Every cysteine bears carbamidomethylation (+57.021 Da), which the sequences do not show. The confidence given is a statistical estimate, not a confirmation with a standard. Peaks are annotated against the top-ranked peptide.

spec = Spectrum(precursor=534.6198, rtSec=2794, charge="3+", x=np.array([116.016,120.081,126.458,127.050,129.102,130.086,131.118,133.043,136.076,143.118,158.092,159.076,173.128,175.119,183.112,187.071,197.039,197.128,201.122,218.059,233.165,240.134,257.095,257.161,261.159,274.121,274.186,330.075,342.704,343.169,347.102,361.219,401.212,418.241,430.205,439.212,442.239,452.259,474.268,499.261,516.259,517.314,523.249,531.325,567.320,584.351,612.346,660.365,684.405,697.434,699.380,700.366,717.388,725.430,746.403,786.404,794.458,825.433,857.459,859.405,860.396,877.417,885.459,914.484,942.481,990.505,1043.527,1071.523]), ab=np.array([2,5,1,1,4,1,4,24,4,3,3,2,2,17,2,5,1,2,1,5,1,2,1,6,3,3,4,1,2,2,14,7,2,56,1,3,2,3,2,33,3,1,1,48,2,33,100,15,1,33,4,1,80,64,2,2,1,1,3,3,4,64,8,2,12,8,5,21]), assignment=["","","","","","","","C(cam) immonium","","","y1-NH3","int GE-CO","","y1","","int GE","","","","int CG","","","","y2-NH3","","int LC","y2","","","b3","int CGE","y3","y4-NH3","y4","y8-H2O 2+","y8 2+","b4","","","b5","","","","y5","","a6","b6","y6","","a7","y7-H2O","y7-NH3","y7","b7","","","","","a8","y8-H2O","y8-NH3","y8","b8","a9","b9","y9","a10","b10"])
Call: RGEVGLLCGELGSVR [very strong]
Mods: only the fixed ones
Molecular formula: C66H116N22O22S
Explained intensity: 92%
Bonds covered: 12 of 14
Observed mass: 1600.838 Da

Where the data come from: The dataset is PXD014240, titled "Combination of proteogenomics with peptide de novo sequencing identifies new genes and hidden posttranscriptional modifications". Organism: Sordaria macrospora. Recorded for this sample: strain: R19027 (wild type); genotype: wild type; genome: PRJNA391581; material: mycelium; time: 7 days; medium: BMM liquid medium; method: trypsin digestion, pH 8. Proteolysis was carried out with trypsin.